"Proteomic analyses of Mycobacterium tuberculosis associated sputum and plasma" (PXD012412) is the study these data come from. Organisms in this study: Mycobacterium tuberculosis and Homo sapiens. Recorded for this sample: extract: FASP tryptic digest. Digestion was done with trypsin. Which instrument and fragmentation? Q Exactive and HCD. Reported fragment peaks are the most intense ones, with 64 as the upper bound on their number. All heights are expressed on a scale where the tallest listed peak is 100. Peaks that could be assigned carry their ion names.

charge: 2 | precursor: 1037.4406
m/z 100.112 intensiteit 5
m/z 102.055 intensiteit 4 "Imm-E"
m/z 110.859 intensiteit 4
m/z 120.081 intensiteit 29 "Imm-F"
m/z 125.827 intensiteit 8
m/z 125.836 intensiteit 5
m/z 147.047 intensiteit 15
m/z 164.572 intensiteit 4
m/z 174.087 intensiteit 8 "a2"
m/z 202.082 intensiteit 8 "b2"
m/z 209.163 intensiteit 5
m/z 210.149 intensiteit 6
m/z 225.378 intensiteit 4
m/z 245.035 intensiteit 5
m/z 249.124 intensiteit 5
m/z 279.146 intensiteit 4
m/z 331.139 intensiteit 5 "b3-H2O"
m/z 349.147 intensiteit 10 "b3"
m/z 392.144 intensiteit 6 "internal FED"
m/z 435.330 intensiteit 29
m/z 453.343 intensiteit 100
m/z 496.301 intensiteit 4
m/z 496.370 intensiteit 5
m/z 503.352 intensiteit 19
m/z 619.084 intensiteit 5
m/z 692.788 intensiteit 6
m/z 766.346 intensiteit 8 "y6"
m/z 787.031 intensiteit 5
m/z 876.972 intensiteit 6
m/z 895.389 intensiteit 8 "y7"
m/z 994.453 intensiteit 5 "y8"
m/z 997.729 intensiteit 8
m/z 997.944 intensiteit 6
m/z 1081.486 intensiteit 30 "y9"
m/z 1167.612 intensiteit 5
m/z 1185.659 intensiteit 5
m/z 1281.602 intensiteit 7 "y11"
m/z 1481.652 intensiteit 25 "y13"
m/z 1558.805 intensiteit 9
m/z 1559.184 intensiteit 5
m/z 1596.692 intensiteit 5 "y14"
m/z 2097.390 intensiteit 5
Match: NSFEDPCSLSVENENYAR
Match probability: 0.99
Next best: none found
Modifications: none
Formula: C86H128N24O34S
Monoisotopic mass: 2072.8745 Da
Mass error: -3.8 ppm
Intensity explained: 35%
Backbone bonds with an ion: 9 of 17
Source protein: Mucin-5B (MUC5B, Q9HC84)
Protein's organism: Homo sapiens
Observed mass: 2072.867 Da
Order taken from the database: N1-S2, P6-C7, S8-L9, N13-R18